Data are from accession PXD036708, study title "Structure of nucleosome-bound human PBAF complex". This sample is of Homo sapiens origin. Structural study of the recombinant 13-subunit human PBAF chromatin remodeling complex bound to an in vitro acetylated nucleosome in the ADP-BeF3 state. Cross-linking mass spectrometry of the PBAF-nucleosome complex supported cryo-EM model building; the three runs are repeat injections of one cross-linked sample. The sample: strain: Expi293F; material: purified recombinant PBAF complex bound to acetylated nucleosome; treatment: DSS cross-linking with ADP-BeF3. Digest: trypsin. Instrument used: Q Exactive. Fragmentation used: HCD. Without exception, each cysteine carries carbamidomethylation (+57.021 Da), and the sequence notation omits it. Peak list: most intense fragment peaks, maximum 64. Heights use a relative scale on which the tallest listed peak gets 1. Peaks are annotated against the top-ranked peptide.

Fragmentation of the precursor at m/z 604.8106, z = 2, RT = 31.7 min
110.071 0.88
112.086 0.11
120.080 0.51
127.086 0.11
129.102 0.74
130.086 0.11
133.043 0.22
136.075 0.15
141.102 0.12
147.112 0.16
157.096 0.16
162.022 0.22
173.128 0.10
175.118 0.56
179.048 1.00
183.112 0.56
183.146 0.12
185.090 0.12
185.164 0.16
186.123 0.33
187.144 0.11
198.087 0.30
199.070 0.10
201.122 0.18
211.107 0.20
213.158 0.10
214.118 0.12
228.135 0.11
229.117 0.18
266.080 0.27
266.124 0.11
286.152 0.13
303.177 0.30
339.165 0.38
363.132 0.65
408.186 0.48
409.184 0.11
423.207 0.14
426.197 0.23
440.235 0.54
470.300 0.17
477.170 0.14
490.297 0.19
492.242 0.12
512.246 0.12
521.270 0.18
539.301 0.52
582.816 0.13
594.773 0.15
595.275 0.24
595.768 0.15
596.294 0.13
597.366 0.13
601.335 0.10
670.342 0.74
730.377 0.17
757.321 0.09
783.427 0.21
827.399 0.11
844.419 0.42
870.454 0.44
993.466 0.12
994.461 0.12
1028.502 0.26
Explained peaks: Imm-H 110.071; y5 670.342; a2 183.112; y1 175.118; y3 440.235; y4 539.301; b4-H2O 408.186; y7 870.454; b3 339.165; y2 303.177; b4 426.197; y6 783.427; b2 211.107; SL internal 201.122; b5-H2O 521.270; y3-NH3 423.207; p-NH3++ 596.294; y2-NH3 286.152; HQ internal 266.124; VQ internal 228.135; Imm-R-NH3 112.086; SL-CO internal 173.128
Top candidate: [Gln->pyro-Glu]-QVQSLMVHQR - secure
Mods: cyclisation to pyroglutamate on the N-terminus
Molecular formula: C51H85N17O15S
Monoisotopic mass: 1207.6132 Da
Error: -5.4 ppm
Bonds covered: 8 of 9
Protein: SWI/SNF-related matrix-associated actin-dependent regulator of chromatin subfamily E member 1 (SMARCE1, Q969G3)
Location: 230-239
Organism: Homo sapiens
Stretches of unproven order: Q1-V2